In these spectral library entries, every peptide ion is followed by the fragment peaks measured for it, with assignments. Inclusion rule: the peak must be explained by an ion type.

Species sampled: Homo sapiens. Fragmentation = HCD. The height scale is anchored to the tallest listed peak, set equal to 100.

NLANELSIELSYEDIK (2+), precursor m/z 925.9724
129.102 8 y1-18
130.086 7 y1-17
136.076 7 Imm-Y
147.113 12 y1
183.113 13 internal LS-18
186.087 11 internal AN
200.139 95 a2
201.123 6 internal LS
211.108 11 b2-17
228.134 91 b2
244.093 17 internal NE
260.197 19 y2
281.161 8 b3-18
282.144 11 b3-17
299.171 45 b3
312.155 9 internal ELS-18
315.130 20 internal ANE
330.166 7 internal ELS
339.166 6 internal NEL-18
357.176 12 internal NEL
375.225 16 y3
396.188 7 b4-17
408.139 7 internal YED
413.214 13 b4
428.213 11 internal LANE
443.250 6 internal ELSI
495.172 11 internal SYED
504.266 16 y4
525.230 23 b5-17
542.257 35 b5
638.315 12 b6-17
655.343 8 b6
667.330 25 y5
724.363 9 b7-18
725.353 10 b7-17
754.360 48 y6
867.445 38 y7
978.479 8 y8-18
996.488 63 y8
1109.574 41 y9
1178.595 6 y10-18
1196.605 100 y10
1309.688 53 y11
1438.733 18 y12
1535.742 7 y13-17
1552.777 34 y13
1623.816 26 y14
Assignment confidence: secure

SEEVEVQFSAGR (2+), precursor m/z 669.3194
120.081 24 Imm-F
159.076 34 internal SA
175.119 19 y1
189.087 47 a2
201.123 20 internal EV-28
217.082 95 b2
229.118 18 internal EV
303.175 17 y3
346.124 80 b3
358.163 14 internal EEV
390.209 27 y4
445.192 17 b4
537.280 45 y5
574.238 15 b5
648.308 14 y6-17
665.335 67 y6
764.405 78 y7
893.447 100 y8
992.518 51 y9
1121.557 32 y10
Assignment confidence: secure